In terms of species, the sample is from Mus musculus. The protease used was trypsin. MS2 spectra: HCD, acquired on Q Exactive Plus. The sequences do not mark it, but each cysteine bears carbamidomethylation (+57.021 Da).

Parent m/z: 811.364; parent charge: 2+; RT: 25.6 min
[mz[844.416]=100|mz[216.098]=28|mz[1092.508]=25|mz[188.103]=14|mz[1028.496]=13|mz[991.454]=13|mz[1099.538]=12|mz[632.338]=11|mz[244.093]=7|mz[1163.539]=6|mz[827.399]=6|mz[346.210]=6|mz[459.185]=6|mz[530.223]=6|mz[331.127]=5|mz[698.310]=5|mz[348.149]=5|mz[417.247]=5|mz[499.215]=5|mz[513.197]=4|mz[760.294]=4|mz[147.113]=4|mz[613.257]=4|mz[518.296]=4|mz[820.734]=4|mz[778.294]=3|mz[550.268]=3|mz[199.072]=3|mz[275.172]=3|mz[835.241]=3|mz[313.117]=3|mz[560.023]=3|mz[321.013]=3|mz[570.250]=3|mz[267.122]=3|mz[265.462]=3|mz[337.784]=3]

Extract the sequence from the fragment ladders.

The uncharged mass of the precursor at m/z 811.364 (2+) is 1620.713 Da.

Reading the y ions from the C-terminus, with water plus a proton (19.018) as the start:
y1 147.113: +128.095 = K
y2 275.172: +128.059 = Q
y3 346.210: +71.038 = A
y4 417.247: +71.037 = A
y5 518.296: +101.049 = T
y6 632.338: +114.042 = N
y8 844.416: +212.078 = a gap (could be D + P, in either order)
y9 991.454: +147.038 = M(+15.99)
y10 1092.508: +101.054 = T
y11 1163.539: +71.031 = A
Remaining mass between the last y ion and MH+: 458.18 = a gap that this step does not resolve

The b ions, taken from the N-terminus, build up from a proton (1.007):
b2 216.098: +215.091 = a gap (could be N + T, or Q + S, in either order)
b3 331.127: +115.029 = D
b4 459.185: +128.058 = Q
b5 530.223: +71.038 = A

From these steps alone: [215.091 Da]DQATM[Oxidation][212.078 Da]NTAAQK.

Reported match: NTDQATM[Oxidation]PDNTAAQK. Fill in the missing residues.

- NT: calculated 215.091, observed 215.091
- PD: calculated 212.080, observed 212.078
Calculated mass 1620.705 Da; observed 1620.713 Da.

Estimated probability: 0.99
Peak labels: 147.113 is y1; 188.103 is a2; 199.072 is b2-17; 216.098 is b2; 244.093 is int DQ; 275.172 is y2; 313.117 is b3-18; 331.127 is b3; 346.210 is y3; 417.247 is y4; 459.185 is b4; 499.215 is int PDNTA; 513.197 is b5-17; 518.296 is y5; 530.223 is b5; 570.250 is int PDNTAA; 613.257 is b6-18; 632.338 is y6; 760.294 is b7-18; 827.399 is y8-17; 844.416 is y8; 991.454 is y9; 1092.508 is y10; 1099.538 is y11-64; 1163.539 is y11